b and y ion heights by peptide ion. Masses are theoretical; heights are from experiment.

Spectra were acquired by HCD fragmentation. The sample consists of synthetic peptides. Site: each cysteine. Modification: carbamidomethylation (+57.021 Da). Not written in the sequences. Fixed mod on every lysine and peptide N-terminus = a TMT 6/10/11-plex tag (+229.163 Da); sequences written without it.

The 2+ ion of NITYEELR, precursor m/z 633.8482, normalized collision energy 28
175.119 42 y1
288.203 100 y2
344.213 17 b1
417.246 18 y3
457.297 12 b2
558.345 12 b3
721.408 11 b4
810.399 14 y6
850.451 24 b5
923.483 13 y7
979.493 75 b6
1092.578 14 b7

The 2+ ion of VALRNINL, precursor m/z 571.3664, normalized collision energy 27
246.145 34 y2
329.239 56 b1
335.234 21 b4 2+
392.256 39 b5 2+
400.276 17 b2
448.798 43 b6 2+
505.819 100 b7 2+
513.360 18 b3
742.457 13 y6
813.494 44 y7

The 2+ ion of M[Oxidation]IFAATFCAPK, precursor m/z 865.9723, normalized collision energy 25
376.276 12 y1
377.206 26 b1
473.328 100 y2
490.290 29 b2
544.366 16 y3
637.358 23 b3
704.396 44 y4
708.395 18 b4
779.432 22 b5
851.465 22 y5
952.512 40 y6
1023.549 31 y7
1027.548 14 b7
1094.587 27 y8
1187.579 16 b8
1241.655 33 y9
1258.616 54 b9
1354.739 24 y10

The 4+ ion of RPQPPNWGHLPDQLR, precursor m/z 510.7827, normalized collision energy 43
175.119 30 y1
288.203 5 y2
306.195 8 b3 2+
314.674 11 y5 2+
354.721 15 b4 2+
386.271 8 b1
403.248 9 b5 2+
416.262 48 y3
433.902 3 b9 3+
460.269 59 b6 2+
483.324 6 b2
531.289 18 y4
553.309 32 b7 2+
581.820 94 b8 2+
611.383 6 b3
628.341 100 y5
650.349 5 b9 2+
741.425 12 y6
919.531 17 b6
1162.632 9 b8

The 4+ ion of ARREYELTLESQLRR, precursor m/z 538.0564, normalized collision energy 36
175.119 86 y1
307.208 57 b3 2+
330.201 100 y5 2+
345.524 14 b6 3+
416.901 14 b8 3+
497.610 29 b10 3+
517.783 14 b6 2+
558.330 14 y9 2+
564.972 14 y13 3+
624.849 29 b8 2+
659.036 43 b14 3+
681.391 14 b9 2+
704.383 29 y11 2+
745.912 43 b10 2+

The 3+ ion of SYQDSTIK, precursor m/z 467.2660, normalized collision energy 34
245.184 1 y2 2+
376.276 91 y1
480.266 100 b2
489.360 60 y2
590.407 32 y3
608.324 10 b3
677.440 24 y4
723.351 12 b4
792.466 12 y5
810.383 2 b5
911.431 2 b6

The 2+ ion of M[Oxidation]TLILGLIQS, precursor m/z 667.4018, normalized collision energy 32
106.050 2 y1
234.108 16 y2
347.193 4 y3
377.206 2 b1
478.253 2 b2
591.337 14 b3
630.382 1 y6
704.421 39 b4
817.505 19 b5
874.527 100 b6
987.611 81 b7
1100.695 19 b8

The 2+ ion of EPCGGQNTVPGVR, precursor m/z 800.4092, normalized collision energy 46
175.119 82 y1
274.187 7 y2
359.213 100 b1
428.262 91 y4
456.266 9 b2
527.330 20 y5
616.296 21 b3
628.378 11 y6
673.318 19 b4
730.339 22 b5
742.421 5 y7
858.398 18 b6
870.479 2 y8
927.501 5 y9
972.441 15 b7
984.522 12 y10
1073.488 3 b8
1144.553 9 y11
1241.606 20 y12